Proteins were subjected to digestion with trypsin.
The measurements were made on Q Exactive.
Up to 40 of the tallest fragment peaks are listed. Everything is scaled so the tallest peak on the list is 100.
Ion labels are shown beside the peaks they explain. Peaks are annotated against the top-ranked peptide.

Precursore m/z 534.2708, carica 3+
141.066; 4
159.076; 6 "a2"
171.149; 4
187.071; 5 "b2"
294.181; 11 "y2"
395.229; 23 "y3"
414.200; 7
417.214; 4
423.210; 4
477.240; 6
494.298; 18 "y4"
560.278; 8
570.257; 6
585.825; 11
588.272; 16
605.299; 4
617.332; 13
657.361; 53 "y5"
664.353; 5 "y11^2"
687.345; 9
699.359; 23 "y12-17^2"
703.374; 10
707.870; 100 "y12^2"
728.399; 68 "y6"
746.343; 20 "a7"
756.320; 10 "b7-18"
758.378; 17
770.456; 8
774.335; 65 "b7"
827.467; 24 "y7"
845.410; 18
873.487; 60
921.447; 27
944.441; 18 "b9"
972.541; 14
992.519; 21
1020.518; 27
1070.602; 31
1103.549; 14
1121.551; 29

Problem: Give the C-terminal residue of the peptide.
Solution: Residue: lysine (K).

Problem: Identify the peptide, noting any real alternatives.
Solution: GESERSQVAYVTFK, 0.99